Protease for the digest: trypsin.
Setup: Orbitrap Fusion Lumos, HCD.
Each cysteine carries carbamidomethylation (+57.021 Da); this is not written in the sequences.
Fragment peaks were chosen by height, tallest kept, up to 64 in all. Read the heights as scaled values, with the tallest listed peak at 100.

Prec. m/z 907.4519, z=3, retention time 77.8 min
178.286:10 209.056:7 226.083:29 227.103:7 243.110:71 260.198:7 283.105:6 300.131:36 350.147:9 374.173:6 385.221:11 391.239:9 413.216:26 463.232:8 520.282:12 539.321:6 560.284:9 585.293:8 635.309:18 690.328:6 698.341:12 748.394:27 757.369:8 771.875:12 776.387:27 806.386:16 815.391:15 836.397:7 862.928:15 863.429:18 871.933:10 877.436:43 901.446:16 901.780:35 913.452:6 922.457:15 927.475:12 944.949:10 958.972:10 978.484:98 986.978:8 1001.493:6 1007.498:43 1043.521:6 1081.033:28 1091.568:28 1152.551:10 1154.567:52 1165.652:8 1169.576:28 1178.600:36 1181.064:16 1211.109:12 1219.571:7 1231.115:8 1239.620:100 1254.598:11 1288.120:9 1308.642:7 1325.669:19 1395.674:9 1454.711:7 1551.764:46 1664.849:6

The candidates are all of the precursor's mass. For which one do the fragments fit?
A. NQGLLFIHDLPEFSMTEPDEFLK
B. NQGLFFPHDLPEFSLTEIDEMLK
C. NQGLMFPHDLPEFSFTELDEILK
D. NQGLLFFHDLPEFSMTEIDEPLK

Result: B, NQGLFFPHDLPEFSLTEIDEMLK. For the b and y ions, the match counts are 13 for A, 34 for B, 8 for C and 7 for D.

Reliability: 99%
Peak identities: y2 at 260.198 | y3 at 391.239 | y4 at 520.282 | y5 at 635.309 | y6 at 748.394 | y7 at 877.436 | y8 at 978.484 | y9 at 1091.568 | y10 at 1178.600 | y11 at 1325.669 | y12 at 1454.711 | y13 at 1551.764 | y13++ at 776.387 | y14 at 1664.849 | y16++ at 958.972 | y17++ at 1007.498 | y18++ at 1081.033 | y19++ at 1154.567 | y20++ at 1211.109 | y21++ at 1239.620 | b2 at 243.110 | b3 at 300.131 | b4 at 413.216 | b5 at 560.284 | b10 at 1169.576 | b10++ at 585.293 | b12 at 1395.674 | b12++ at 698.341 | b13++ at 771.875 | b14++ at 815.391 | b15++ at 871.933 | b16++ at 922.457 | b17++ at 986.978 | b18++ at 1043.521 | y11-NH3 at 1308.642 | y21-NH3++ at 1231.115 | b2-NH3 at 226.083 | b3-NH3 at 283.105 | b6-NH3 at 690.328 | b10-NH3 at 1152.551 | b14-H2O++ at 806.386 | b15-H2O++ at 862.928 | b16-H2O++ at 913.452 | a4 at 385.221 | precursor-H2O+++ at 901.446 | precursor-NH3+++ at 901.780 | int(PE) at 227.103 | int(PHD) at 350.147 | int(PEF) at 374.173 | int(PHDL) at 463.232 | b15-H2O++ isotope at 863.429